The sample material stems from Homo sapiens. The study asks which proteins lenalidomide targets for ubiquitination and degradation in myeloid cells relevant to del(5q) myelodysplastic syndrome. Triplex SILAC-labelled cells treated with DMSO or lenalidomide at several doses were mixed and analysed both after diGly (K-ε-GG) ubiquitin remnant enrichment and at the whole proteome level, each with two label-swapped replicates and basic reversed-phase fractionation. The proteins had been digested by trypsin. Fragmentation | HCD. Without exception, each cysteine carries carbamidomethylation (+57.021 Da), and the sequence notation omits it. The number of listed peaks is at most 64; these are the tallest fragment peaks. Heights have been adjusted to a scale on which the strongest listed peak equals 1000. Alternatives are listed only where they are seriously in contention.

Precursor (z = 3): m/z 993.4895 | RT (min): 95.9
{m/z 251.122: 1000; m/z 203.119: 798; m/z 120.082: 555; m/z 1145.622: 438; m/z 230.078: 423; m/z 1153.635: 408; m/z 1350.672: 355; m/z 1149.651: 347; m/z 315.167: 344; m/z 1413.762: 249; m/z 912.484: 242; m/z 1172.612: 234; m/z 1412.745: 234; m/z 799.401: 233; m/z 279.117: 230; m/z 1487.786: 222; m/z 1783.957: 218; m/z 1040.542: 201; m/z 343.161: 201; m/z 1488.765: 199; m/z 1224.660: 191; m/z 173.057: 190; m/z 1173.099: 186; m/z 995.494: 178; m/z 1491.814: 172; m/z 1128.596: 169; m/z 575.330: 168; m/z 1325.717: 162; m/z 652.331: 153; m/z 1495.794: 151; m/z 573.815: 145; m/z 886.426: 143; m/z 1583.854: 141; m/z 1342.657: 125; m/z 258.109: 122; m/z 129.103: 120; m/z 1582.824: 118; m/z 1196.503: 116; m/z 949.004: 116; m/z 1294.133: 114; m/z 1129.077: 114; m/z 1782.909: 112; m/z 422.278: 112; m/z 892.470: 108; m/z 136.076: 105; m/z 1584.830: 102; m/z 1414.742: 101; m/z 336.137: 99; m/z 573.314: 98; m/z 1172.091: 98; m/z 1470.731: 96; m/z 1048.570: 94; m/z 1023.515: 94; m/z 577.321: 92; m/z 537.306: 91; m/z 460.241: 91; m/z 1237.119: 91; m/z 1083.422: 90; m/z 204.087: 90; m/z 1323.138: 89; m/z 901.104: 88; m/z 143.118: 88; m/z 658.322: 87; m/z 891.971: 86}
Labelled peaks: y3 422.278 | y4 537.306 | y5 652.331 | y6 799.401 | y7 912.484 | y8 1040.542 | y9 1153.635 | y9^2 577.321 | y10 1224.660 | y11 1325.717 | y12 1412.745 | y14 1582.824 | y16 1782.909 | y16^2 891.971 | y19^2 1048.570 | y20^2 1128.596 | y21^2 1172.091 | y26^2 1350.672 | b2 279.117 | b3 336.137 | b11 1083.422 | b12 1196.503 | y1-H2O 129.103 | y8-NH3 1023.515 | a2 251.122 | internal AEG 258.109 | Imm-F 120.082 | y16^2 M+1 892.470
Best match: FMGGGGESCSLIAEGLSTALQLFDDFKK - near certain
PTMs: only the fixed ones
Molecular formula: C131H204N32O43S2
Mass error: +8.9 ppm
Intensity explained: 46%
Cleavages seen: 18 of 27
Source protein: Mediator of RNA polymerase II transcription subunit 25 (MED25, Q71SY5)
Protein positions: 103-130
Organism: Homo sapiens
Observed mass: 2977.447 Da
Stretches of unproven order: F1-M2, G4-E7, S10-L11, A13-E14, G15-L16, F26-K28